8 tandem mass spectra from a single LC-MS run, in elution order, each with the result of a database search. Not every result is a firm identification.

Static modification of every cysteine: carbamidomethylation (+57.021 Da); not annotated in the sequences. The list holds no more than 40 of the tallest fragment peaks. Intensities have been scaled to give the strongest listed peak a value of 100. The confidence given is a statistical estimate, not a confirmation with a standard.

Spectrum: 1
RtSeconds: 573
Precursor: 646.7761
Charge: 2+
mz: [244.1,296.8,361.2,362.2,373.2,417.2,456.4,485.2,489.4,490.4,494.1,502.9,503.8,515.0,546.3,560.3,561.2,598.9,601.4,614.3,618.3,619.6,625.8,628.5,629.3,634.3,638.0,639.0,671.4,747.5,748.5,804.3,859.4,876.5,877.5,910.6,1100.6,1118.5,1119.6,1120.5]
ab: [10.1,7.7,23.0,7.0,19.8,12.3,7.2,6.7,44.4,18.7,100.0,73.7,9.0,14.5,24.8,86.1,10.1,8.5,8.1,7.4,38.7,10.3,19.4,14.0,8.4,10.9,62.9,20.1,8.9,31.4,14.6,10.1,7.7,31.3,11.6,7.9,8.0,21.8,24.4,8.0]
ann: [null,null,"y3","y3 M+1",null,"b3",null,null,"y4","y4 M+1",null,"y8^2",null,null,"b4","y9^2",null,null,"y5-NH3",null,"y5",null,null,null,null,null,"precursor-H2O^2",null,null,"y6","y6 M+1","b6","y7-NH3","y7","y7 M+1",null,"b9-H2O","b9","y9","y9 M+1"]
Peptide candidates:
- [+42.0106]-MDQEEEKGER: 99%

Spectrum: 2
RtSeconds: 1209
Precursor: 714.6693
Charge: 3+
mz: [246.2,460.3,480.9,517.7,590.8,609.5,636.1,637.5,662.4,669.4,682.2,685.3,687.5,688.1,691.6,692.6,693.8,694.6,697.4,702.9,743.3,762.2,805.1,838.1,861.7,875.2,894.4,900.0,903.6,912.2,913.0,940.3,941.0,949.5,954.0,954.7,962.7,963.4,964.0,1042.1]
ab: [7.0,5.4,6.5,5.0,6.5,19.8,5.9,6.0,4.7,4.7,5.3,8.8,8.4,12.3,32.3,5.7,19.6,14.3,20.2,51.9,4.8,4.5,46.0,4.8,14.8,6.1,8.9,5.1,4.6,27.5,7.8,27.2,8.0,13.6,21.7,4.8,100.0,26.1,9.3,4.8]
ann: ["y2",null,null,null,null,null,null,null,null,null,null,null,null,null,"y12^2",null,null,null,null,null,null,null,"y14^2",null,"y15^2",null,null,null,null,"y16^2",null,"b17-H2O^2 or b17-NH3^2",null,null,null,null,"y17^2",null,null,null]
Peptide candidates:
- AM[+15.9949]TTLNIQYGDSARQDDAR: 90%

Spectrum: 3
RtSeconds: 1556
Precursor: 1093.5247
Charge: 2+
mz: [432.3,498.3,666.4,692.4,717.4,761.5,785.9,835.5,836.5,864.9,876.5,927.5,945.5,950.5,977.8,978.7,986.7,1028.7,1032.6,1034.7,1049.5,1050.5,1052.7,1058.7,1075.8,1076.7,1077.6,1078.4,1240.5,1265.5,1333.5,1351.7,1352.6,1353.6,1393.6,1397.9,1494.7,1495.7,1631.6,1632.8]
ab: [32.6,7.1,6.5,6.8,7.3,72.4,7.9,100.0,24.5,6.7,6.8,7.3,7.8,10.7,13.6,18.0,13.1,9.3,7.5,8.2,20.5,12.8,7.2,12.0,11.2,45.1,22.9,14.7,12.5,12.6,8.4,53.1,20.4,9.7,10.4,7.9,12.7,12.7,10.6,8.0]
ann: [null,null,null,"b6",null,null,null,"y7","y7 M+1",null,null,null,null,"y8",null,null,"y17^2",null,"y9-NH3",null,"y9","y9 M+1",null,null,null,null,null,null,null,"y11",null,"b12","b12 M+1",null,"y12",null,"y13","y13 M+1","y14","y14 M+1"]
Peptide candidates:
- VDQVLHTQTDVDPAEEYAR: 90%

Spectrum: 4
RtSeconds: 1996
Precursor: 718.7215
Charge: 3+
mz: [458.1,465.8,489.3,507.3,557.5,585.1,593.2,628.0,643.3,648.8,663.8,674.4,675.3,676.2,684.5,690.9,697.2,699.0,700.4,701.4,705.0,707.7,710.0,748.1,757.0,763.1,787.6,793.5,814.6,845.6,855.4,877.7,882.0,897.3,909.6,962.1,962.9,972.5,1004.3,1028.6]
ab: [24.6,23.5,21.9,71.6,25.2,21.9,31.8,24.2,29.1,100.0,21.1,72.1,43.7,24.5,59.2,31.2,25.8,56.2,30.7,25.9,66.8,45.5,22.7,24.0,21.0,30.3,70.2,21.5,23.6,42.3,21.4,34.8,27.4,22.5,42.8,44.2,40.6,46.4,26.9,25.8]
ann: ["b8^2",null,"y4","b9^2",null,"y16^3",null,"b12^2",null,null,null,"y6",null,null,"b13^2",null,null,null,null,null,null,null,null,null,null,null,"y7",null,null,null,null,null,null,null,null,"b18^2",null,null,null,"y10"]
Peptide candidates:
- SQEGRPMQVIGALIGKQEGR: 90%

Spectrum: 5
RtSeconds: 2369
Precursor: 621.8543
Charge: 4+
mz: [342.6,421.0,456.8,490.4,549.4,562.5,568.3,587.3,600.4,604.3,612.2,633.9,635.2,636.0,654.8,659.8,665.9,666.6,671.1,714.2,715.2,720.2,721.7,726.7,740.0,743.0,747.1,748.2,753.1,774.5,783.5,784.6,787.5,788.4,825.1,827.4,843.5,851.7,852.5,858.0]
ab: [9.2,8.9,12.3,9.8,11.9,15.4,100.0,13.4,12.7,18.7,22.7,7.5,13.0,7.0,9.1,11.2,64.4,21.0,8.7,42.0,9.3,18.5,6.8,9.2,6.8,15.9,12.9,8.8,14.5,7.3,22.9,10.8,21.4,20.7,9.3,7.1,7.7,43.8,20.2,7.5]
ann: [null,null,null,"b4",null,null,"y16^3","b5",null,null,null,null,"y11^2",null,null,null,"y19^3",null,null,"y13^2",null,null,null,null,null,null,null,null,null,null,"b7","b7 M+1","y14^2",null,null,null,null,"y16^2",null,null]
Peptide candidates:
- VQVYPPVGAM[+15.9949]SAPTQLQLSLLKK: 90%

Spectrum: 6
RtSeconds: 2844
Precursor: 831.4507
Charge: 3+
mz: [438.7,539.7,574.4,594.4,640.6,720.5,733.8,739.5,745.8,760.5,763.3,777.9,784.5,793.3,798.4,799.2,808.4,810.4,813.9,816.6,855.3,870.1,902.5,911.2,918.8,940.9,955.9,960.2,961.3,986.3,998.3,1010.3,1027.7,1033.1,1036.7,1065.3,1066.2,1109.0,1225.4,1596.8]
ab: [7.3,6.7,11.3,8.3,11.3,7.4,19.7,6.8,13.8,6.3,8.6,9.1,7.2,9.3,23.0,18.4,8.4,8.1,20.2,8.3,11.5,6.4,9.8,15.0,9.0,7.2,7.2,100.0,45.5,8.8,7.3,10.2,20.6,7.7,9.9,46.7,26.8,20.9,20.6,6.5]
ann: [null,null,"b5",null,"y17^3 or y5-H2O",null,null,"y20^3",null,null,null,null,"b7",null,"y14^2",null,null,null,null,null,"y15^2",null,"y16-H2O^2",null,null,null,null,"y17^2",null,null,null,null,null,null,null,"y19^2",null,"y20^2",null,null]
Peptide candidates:
- M[+15.9949]ESPIPILPLPTPDSETEKLIR: 90%

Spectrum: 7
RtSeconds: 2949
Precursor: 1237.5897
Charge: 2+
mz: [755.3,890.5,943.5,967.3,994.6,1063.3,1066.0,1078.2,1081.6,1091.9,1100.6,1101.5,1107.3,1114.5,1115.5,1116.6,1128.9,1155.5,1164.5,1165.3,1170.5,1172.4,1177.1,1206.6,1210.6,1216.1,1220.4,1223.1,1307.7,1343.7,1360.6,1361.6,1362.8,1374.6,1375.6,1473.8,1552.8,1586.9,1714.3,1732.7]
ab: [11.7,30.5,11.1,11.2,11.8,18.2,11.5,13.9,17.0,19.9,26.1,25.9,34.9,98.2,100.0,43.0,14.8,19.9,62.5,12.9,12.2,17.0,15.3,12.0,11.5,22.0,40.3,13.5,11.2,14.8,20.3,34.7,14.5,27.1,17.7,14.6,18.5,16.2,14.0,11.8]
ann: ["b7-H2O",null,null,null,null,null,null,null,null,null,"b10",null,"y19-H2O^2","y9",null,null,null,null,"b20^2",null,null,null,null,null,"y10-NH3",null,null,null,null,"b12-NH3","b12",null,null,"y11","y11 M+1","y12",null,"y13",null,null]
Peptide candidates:
- DQGLTEEDIVFLPQPDKCIQE: 90%

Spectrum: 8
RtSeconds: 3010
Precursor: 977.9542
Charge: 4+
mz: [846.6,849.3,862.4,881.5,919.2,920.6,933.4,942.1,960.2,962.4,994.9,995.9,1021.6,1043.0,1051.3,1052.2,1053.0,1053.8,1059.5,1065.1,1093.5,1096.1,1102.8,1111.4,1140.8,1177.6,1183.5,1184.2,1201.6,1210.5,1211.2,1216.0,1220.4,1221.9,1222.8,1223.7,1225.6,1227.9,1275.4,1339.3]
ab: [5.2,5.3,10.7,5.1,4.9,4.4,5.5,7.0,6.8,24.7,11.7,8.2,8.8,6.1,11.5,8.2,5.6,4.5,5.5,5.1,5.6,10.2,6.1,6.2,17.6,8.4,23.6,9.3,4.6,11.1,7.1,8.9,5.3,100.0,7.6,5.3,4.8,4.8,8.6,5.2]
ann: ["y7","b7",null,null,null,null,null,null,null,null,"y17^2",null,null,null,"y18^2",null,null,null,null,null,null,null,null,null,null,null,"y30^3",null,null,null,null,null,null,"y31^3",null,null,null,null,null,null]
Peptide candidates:
- M[+15.9949]VDEDQDEEEEKDSILGQLQNLQNMDLDTIKEK: 50%
- MVDEDQDEEEEKDSILGQLQNLQNM[+15.9949]DLDTIKEK: 40%

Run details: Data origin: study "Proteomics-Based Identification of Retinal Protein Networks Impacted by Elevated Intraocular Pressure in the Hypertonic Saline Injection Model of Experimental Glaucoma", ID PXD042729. The sample was sourced from Rattus norvegicus. The protein sample was treated with trypsin for digestion. Instrument for these spectra: LTQ Orbitrap Velos. The fragment scans are low resolution (about ±0.5 m/z).